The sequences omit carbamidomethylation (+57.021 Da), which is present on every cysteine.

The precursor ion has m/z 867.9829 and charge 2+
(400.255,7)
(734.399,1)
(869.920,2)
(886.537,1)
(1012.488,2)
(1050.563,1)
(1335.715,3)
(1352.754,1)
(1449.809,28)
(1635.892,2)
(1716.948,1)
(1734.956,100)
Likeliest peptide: VWPHK[hydroxyisobutyryl]DYPLIPVGK 0.85 or something unlisted 0.15
Mods: hydroxyisobutyrylation on K5
Calculated monoisotopic mass: 1733.9505 Da
Error: +0.4 ppm
Matched intensity: 97%
Backbone bonds with an ion: 7 of 13
From protein: Catalase (Cat, P24270)
Location: 302-315
Neutral mass: 1733.951 Da
Residues whose order the peaks leave open: H4-K5, P8-I10, P11-K14
Peak identities:
y4: 400.255
y8: 886.537
y11 +HK[hydroxyisobutyryl]D: 1352.754
y12 +P: 1449.809
y13 +W: 1635.892
b5: 734.399
b7 +DY: 1012.488
b10 +PLI: 1335.715
precursor: 1734.956

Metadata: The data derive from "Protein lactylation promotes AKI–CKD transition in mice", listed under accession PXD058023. Taxonomy: Mus musculus. The sample: material: kidney. The digest was prepared with trypsin. Instrument = timsTOF Pro. The peak lists were processed by MaxQuant, which moves fragments of known charge to their 1+ m/z.